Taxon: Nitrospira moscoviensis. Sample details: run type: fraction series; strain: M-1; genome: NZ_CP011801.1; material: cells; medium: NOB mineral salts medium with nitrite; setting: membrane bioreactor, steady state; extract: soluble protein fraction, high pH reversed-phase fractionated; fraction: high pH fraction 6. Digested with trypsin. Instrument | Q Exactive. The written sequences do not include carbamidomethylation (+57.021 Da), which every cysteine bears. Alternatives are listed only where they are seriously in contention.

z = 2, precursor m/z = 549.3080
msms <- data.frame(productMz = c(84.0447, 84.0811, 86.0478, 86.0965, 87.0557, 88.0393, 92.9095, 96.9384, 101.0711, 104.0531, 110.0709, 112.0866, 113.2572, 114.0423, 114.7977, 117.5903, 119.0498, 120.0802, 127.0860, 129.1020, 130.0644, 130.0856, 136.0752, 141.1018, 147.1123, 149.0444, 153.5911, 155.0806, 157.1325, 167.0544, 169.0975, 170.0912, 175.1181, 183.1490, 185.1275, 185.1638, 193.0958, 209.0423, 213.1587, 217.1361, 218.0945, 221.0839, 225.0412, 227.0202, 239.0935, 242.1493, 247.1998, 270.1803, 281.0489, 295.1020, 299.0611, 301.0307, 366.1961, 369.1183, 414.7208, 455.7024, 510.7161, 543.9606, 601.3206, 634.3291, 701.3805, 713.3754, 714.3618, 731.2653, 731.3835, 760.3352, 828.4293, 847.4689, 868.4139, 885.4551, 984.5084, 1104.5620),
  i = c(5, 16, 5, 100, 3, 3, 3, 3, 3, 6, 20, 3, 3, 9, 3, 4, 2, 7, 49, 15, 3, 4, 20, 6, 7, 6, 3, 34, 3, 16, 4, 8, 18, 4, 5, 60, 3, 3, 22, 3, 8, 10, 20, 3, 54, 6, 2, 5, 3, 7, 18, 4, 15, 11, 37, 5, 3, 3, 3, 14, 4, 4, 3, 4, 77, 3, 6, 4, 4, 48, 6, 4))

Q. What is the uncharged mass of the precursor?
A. 1096.601 Da = 2 × (m/z − 1.00728).

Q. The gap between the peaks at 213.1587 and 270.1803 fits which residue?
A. Measured gap 57.0216 versus residue mass 57.0215: a match to glycine (G).

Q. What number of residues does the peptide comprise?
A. It contains 11 residues.

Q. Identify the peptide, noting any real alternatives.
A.
#1 IVGPPGSAMLR, near certain, 99%

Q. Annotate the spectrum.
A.
y1+: 175.1181
y6+: 634.3291
y7+: 731.3835
y7++: 366.1961
y8+: 828.4293
y8++: 414.7208
y9+: 885.4551
b2+: 213.1587
b3+: 270.1803
y7-H2O+: 713.3754
y7-NH3+: 714.3618
a2+: 185.1638
internal GP-CO: 127.0860
internal GP: 155.0806
imm(L/I): 86.0965
imm(M): 104.0531
imm(R-NH3): 112.0866

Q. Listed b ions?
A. b2 and b3.

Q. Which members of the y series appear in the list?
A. y1, y6, y7, y8 and y9.

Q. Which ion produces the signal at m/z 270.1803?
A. The annotation at m/z 270.1803 is b3+, which stands for the first 3 residues (IVG), charge 1+.